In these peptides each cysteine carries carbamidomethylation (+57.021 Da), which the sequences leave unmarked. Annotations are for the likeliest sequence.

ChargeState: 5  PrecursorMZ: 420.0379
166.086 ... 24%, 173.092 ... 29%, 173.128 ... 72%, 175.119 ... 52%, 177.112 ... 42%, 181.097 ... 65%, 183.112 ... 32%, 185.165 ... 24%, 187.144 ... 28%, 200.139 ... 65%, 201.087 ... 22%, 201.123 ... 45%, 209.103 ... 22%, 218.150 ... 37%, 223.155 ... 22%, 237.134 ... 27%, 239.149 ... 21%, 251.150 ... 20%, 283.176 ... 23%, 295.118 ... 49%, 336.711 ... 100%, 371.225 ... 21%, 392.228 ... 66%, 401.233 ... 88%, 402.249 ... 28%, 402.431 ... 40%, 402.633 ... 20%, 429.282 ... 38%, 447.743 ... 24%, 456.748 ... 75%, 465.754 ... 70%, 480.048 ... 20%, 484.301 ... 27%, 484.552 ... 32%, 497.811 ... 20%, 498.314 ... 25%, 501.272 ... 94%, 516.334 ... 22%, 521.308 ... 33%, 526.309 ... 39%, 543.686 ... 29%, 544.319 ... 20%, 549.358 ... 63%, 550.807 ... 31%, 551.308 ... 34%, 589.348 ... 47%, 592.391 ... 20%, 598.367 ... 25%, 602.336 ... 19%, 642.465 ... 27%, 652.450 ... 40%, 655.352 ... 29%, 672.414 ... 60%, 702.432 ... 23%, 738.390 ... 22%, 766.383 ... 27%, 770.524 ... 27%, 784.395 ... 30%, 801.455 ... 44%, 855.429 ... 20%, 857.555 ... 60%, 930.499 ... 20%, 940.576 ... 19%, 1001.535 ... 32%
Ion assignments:
m/z 218.150: y2 +AK
m/z 672.414: y7
m/z 336.711: y7(2+)
m/z 801.455: y8 +E
m/z 401.233: y8(2+)
m/z 930.499: y9 +E
m/z 465.754: y9(2+)
m/z 1001.535: y10 +A
m/z 501.272: y10(2+)
m/z 550.807: y11(2+) +V
m/z 201.123: y2-NH3
m/z 371.225: y4-NH3
m/z 598.367: y6-NH3
m/z 392.228: y8-H2O(2+)
m/z 456.748: y9-H2O(2+)
m/z 200.139: a2
m/z 551.308: y11(2+) isotope
Proposed peptide: NLVHGFKVTVAEEGARGLAK 90%
Elemental formula: C93H154N28O27
Precursor mass error: -0.3 ppm
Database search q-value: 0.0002
Neutral mass: 2095.153 Da
Stretches of unproven order: N1-T9, G14-L18, A19-K20

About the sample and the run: The biological source of the sample is Drosophila melanogaster. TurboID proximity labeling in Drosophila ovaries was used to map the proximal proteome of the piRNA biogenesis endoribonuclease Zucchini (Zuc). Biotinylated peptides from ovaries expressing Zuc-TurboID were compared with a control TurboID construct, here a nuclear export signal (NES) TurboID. The protein sample was treated with trypsin for digestion. Acquisition: HCD on Orbitrap Eclipse.